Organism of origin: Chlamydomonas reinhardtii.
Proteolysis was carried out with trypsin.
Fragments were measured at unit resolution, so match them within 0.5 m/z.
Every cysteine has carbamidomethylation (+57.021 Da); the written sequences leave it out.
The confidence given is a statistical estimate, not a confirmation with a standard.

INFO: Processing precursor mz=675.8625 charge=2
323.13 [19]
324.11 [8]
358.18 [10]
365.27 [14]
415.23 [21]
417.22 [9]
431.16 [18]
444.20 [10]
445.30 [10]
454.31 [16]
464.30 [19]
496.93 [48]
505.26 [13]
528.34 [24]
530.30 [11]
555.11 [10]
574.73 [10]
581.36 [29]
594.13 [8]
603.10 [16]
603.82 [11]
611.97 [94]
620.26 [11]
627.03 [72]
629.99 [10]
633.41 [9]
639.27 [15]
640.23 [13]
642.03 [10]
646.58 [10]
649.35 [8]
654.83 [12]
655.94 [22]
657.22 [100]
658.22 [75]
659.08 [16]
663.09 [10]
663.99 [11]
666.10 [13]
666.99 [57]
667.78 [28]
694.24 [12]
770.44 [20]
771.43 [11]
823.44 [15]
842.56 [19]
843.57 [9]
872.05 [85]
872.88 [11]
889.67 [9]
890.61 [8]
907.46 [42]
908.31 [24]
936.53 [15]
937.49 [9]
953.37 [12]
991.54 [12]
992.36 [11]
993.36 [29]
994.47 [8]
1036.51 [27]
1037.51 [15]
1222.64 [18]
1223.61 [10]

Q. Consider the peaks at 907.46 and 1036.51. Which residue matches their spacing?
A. The distance between the peaks is 129.05, which fits the residue mass of glutamate (E), 129.04.

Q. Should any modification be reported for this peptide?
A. None.

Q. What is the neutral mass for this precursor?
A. M = (m/z − 1.00728) × 2 = 1349.710 Da.

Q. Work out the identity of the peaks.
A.
358.18: y4
415.23: y5 +G
528.34: y6 +L
657.22: y7 +E
770.44: y8 +L
907.46: y9 +H
454.31: y9^2
1036.51: y10 +E
1222.64: y11 +W
611.97: y11^2
444.20: b3 +KWE
581.36: b4 +H
694.24: b5 +L
823.44: b6 +E
936.53: b7 +L
666.99: parent-18^2
771.43: y8+i
908.31: y9+i
937.49: b7+i
1037.51: y10+i
1223.61: y11+i

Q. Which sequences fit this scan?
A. KWEHLELGPGGK, 0.99